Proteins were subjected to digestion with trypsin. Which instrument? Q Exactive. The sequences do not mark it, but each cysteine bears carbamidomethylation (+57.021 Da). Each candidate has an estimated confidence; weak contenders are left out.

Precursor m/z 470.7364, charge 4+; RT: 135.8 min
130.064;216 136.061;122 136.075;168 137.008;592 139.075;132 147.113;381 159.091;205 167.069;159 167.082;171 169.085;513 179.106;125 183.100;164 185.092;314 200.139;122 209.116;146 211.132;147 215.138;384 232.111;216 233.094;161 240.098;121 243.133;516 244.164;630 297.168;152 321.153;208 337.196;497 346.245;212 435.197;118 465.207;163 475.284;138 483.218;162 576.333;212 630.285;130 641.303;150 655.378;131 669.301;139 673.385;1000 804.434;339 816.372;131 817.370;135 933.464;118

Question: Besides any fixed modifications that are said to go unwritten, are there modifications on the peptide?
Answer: The answer is no.

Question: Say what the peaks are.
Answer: y1 +K = 147.113, y3 +AK = 346.245, y4 +E = 475.284, y5 +T = 576.333, y6 +P = 673.385, y6^2 = 337.196, y7 +M = 804.434, y8 +E = 933.464, y6-H2O = 655.378, b2-H2O = 240.098, b3-NH3^2 = 185.092, b4-H2O = 483.218, b5-H2O = 669.301, b6-H2O = 816.372, int AK = 200.139, int IE-CO = 215.138, int IE = 243.133, imm W = 159.091, b6-H2O isotope = 817.370

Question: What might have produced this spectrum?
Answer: EQKDWFIEMPTEAKK
How sure: confident, 99%
Lower-ranked matches: none in contention

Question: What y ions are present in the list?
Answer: y1, y3, y4, y5, y6, y7 and y8.

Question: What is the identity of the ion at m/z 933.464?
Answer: m/z 933.464 is due to y8, that is, the last 8 residues (EMPTEAKK), charge 1+.

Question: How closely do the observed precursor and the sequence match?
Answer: The theoretical m/z is 470.7369, which gives an error of -1.1 ppm.

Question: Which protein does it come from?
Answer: Microtubule-associated protein (MAP2, F6Y384, Macaca mulatta), residues 261 to 275; the same sequence is also encoded elsewhere (other genes: 1).